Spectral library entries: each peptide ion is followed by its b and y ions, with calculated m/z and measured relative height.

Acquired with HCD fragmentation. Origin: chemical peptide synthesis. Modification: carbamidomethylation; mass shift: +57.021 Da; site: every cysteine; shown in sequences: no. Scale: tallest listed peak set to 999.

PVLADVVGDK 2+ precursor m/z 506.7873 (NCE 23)
147.113 56 y1+
197.128 751 b2+
262.140 12 y2+
310.213 179 b3+
319.161 56 y3+
381.250 60 b4+
408.727 12 y8++
418.230 36 y4+
458.261 16 y9++
496.277 63 b5+
517.298 71 y5+
595.345 28 b6+
632.325 111 y6+
694.413 14 b7+
703.362 313 y7+
816.446 999 y8+
866.462 19 b9+
915.515 159 y9+

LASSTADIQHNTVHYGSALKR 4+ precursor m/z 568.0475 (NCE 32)
175.119 295 y1+
185.128 577 b2+
244.171 29 y4++
397.730 62 y7++
460.240 34 b5+
466.259 305 y8++
541.962 57 y14+++
546.934 56 b15+++
566.317 57 y10++
580.304 114 y15+++
603.983 245 y16+++
620.302 50 b12++
623.339 182 y11++
631.389 282 y6+
637.666 386 y17+++
646.304 140 b7+
656.325 91 b19+++
666.677 350 y18+++
691.868 347 y12++
695.687 999 y19+++
719.366 363 y20+++
738.365 139 b14++
755.897 209 y13++
759.388 58 b8+
794.452 311 y7+
812.439 188 y14++
869.953 232 y15++
905.471 200 y16++
931.511 166 y8+
955.995 212 y17++

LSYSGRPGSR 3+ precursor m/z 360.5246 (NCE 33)
175.119 138 y1+
201.123 59 b2+
208.616 25 y4++
262.151 11 y2+
286.667 12 y5++
315.178 69 y6++
319.172 20 y3+
358.694 273 y7++
416.225 431 y4+
440.225 522 y8++
451.219 5 b4+
483.741 999 y9++
629.348 7 y6+
716.380 19 y7+

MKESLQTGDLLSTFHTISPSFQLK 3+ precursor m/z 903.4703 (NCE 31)
147.113 583 y1+
260.143 679 b2+
260.197 605 y2+
268.166 107 y4++
388.255 227 y3+
389.185 913 b3+
476.217 179 b4+
535.324 194 y4+
579.319 296 y10++
589.301 320 b5+
717.360 206 b6+
719.409 999 y6+
746.893 70 y13++
776.390 113 b14++
806.441 906 y7+
818.408 126 b7+
844.919 113 b15++
859.977 141 y15++
895.443 255 b16++
919.525 474 y8+
946.002 179 y17++
951.985 72 b17++
990.456 165 b9+
996.525 273 y18++
1020.572 782 y9+
1060.555 176 y19++
1087.544 116 b20++
1103.540 205 b10+
1117.097 75 y20++
1157.631 560 y10+
1160.613 176 y21++
1216.624 278 b11+
1225.107 231 b22++
1225.134 231 y22++
1304.700 175 y11+
1404.704 77 b13+
1405.747 116 y12+
1492.779 285 y13+
1605.864 134 y14+

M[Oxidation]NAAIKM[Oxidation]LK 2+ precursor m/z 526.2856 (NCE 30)
147.113 462 y1+
260.197 156 y2+
262.086 971 b2+
324.709 21 y5++
333.123 839 b3+
360.228 22 y6++
395.746 207 y7++
404.160 367 b4+
407.232 425 y3+
452.768 171 y8++
535.327 470 y4+
645.339 83 b6+
648.411 492 y5+
719.448 999 y6+
790.486 722 y7+
792.374 61 b7+
904.528 207 y8+

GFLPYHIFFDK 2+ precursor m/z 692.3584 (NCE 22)
147.113 38 y1+
205.097 230 b2+
262.140 34 y2+
318.181 201 b3+
403.713 4 y6++
409.208 33 y3+
415.234 11 b4+
485.245 7 y7++
533.771 999 y8++
556.277 60 y4+
578.297 9 b5+
590.313 399 y9++
619.306 3 b10++
663.848 16 y10++
669.361 33 y5+
715.356 23 b6+
806.420 53 y6+
828.440 36 b7+
969.483 38 y7+
975.509 25 b8+
1066.536 683 y8+
1122.577 30 b9+
1179.620 36 y9+
1237.604 42 b10+

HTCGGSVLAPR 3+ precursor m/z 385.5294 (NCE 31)
136.589 15 y2++
172.108 6 y3++
175.119 336 y1+
200.076 10 b3++
228.587 11 b4++
228.650 27 y4++
239.114 202 b2+
272.172 384 y2+
300.613 12 b6++
343.209 539 y3+
399.145 37 b3+
456.166 59 b4+
456.293 999 y4+
513.187 120 b5+
555.361 96 y5+
600.219 270 b6+
699.288 107 b7+

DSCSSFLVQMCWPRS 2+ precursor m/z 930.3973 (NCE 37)
203.066 159 b2+
359.204 662 y3+
363.097 138 b3+
545.283 355 y4+
705.314 440 y5+
836.354 540 y6+
964.413 999 y7+
1063.481 810 y8+
1176.565 561 y9+
1323.634 386 y10+
1410.666 158 y11+
1497.698 132 y12+

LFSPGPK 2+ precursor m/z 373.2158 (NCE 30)
147.113 125 y1+
244.166 332 y2+
261.160 115 b2+
301.187 326 y3+
398.240 873 y4+
485.272 999 y5+
632.340 799 y6+